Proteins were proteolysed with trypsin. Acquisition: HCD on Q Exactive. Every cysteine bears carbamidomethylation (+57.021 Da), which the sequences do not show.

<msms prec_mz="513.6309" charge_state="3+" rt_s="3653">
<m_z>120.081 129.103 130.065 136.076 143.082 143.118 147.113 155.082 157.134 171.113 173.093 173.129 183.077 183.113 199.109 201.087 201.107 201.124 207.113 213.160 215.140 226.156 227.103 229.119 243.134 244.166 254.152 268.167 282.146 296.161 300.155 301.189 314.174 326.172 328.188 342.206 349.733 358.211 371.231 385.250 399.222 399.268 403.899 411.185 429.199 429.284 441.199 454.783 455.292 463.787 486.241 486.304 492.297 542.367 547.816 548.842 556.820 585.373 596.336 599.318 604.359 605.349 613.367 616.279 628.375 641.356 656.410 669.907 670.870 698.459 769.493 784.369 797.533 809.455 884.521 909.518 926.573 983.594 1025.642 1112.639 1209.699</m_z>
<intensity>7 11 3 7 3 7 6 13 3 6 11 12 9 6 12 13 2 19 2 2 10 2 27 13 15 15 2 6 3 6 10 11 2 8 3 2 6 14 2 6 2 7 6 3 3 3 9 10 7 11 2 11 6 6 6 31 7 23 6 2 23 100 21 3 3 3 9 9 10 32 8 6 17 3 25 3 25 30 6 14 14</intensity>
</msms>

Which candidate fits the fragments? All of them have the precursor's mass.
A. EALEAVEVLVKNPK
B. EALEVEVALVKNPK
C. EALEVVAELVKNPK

Answer: A, EALEAVEVLVKNPK.

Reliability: confident
Labelled peaks:
| m/z | ion |
|---|---|
| 698.459 | y6 |
| 548.842 | y10++ |
| 926.573 | y8 |
| 604.359 | y11-H2O++ |
| 585.373 | y5 |
| 613.367 | y11++ |
| 797.533 | y7 |
| 244.166 | y2 |
| 358.211 | y3 |
| 201.087 | b2 |
| 463.787 | y8++ |
| 129.103 | y1-H2O |
| 173.093 | a2 |
| 486.304 | y4 |
| 300.155 | int EAV |
| 454.783 | y8-H2O++ |
| 669.907 | y12++ |
| 183.077 | b2-H2O |
| 399.268 | y7++ |
| 296.161 | b3-H2O |
| 1025.642 | y9 |
| 147.113 | y1 |
| 349.733 | y6++ |
| 429.199 | int EAVE |
| 328.188 | int VEV |
| 282.146 | int EAV-H2O |
| 226.156 | y2-H2O |
| 399.222 | int AVEV |
| 342.206 | int EVL |
| 314.174 | b3 |